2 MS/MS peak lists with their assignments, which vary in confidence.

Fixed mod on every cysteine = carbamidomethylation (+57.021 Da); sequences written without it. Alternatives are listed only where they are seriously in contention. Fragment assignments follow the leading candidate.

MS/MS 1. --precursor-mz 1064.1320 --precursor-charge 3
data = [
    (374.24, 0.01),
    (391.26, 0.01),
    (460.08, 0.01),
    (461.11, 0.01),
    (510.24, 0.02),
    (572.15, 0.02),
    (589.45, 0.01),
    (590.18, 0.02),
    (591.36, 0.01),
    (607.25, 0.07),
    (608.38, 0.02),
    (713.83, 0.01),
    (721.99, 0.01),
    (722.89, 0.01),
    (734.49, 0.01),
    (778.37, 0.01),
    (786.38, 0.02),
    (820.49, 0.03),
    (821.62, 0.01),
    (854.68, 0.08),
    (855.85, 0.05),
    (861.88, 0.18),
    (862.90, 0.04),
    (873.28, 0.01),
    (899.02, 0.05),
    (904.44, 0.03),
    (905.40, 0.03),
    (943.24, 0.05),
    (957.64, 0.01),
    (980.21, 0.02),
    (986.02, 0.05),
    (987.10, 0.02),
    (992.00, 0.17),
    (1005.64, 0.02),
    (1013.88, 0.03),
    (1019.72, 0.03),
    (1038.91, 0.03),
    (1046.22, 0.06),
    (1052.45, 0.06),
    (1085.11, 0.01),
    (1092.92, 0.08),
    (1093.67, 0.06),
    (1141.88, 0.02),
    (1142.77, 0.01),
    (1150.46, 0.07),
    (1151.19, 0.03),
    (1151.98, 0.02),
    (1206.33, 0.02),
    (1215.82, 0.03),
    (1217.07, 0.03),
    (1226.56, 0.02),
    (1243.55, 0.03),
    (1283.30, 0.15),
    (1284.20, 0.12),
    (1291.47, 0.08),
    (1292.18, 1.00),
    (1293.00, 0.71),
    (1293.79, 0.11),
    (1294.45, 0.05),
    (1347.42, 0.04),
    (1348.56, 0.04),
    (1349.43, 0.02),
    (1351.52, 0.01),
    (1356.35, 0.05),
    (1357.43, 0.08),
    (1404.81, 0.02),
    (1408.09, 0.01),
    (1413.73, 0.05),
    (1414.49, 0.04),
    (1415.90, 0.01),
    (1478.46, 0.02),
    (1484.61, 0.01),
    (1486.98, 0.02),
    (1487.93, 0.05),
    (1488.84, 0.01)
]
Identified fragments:
607.25 → b5+
608.38 → b5+ isotope
943.24 → y25+++
992.00 → y26+++
1151.19 → y20++
1215.82 → y21++
1292.18 → y23++
1357.43 → y24++
1487.93 → y26++
Proposed peptides:
1) SEFNEPGEDFTEVHQNWNAHSSASEHAK[+6.0201], 0.99
Order not fixed by the main ion series: S1-E2, P6-G7, D9-K28

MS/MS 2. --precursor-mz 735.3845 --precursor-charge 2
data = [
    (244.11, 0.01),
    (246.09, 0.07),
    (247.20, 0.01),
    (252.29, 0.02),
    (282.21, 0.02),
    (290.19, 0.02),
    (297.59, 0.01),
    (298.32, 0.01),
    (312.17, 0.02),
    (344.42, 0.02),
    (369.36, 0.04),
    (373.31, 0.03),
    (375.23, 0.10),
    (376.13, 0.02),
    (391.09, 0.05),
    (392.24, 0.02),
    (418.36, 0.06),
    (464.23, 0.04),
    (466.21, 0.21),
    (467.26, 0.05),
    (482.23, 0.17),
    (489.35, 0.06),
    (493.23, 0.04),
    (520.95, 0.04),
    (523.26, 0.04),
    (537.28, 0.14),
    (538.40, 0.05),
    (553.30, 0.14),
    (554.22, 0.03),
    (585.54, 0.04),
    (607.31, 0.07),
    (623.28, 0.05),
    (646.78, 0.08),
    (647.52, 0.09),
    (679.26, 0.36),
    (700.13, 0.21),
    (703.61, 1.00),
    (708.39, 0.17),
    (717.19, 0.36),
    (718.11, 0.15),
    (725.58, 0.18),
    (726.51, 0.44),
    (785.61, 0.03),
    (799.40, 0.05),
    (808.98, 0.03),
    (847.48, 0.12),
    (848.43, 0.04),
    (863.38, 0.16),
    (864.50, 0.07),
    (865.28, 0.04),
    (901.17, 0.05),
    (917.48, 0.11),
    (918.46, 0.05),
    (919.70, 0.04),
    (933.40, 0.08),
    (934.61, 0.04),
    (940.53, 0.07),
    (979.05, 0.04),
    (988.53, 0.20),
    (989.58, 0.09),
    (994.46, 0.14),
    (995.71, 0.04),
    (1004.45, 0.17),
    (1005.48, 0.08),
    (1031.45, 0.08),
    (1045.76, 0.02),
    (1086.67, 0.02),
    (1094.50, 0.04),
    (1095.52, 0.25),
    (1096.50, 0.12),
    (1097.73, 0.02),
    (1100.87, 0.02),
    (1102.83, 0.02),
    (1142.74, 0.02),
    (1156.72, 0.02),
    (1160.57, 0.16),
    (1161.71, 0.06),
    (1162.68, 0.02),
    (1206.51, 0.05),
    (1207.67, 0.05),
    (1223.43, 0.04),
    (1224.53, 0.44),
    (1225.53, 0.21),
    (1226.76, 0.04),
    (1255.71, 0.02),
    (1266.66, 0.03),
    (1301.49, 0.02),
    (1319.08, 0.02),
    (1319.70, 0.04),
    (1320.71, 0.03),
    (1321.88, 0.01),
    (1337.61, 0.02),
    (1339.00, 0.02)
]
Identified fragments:
246.09 → b2+
375.23 → b3+
376.13 → b3+ isotope
464.23 → y4-H2O+
482.23 → y4+
553.30 → y5+
554.22 → y5+ isotope
607.31 → b5+
679.26 → y11++
726.51 → parent-H2O++
863.38 → y7+
864.50 → y7+ isotope
917.48 → b7+
918.46 → b7+ isotope
988.53 → b8+
989.58 → b8+ isotope
994.46 → y8+
1095.52 → y9+
1096.50 → y9+ isotope
1206.51 → y10-H2O+
1224.53 → y10+
1225.53 → y10+ isotope
1319.70 → b11+
1320.71 → b11+ isotope
Proposed peptides:
1) IK[+4.0251]ETMYFAPSM[+15.9949]K[+4.0251], 0.55
2) IK[+4.0251]ETM[+15.9949]YFAPSMK[+4.0251], 0.40

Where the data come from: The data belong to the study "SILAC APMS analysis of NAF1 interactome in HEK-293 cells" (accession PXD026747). Species of origin: Homo sapiens. Protein digestion was performed with trypsin. Source instrument: LTQ Orbitrap Elite. The fragment scans are low resolution (about ±0.5 m/z).